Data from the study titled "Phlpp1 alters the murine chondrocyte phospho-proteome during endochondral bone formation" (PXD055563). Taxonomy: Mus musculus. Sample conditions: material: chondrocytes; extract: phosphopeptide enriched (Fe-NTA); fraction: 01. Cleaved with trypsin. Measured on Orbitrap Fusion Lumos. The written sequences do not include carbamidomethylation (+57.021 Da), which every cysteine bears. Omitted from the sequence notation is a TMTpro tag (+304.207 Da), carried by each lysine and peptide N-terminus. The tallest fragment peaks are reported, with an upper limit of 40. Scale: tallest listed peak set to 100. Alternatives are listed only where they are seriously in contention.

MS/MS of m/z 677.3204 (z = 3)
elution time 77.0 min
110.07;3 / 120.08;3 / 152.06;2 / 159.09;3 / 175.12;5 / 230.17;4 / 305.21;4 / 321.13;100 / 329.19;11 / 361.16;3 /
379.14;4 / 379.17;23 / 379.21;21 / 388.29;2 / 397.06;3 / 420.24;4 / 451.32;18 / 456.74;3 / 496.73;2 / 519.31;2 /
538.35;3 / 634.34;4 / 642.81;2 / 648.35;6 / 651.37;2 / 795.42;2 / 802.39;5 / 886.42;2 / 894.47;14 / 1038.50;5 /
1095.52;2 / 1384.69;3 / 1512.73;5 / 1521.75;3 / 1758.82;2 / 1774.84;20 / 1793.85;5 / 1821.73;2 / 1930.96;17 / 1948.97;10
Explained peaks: 120.08 -> immonium F, 159.09 -> immonium W, 175.12 -> y1, 305.21 -> tag ion, 329.19 -> y3, 420.24 -> b1, 496.73 -> y8++, 519.31 -> b2, 642.81 -> y11-H3PO4++, 648.35 -> b3, 651.37 -> y6-H3PO4, 795.42 -> b4, 802.39 -> b11-H3PO4++, 894.47 -> y8-H3PO4, 1038.50 -> b6, 1095.52 -> b7, 1512.73 -> y13-H3PO4
Potential peptides: {"DVEFQDGWPRS(ph)PGR": 0.99}
Chemical formula: C80[13C]7H130N23[15N]2O29P
Monoisotopic mass: 2028.9379 Da
Cleavages seen: 8 of 13
Source protein: Signal-induced proliferation-associated 1-like protein 3 (Sipa1l3, G3X9J0)
Organism: Mus musculus
Order not fixed by the main ion series: Q5-D6, W8-S11, P12-G13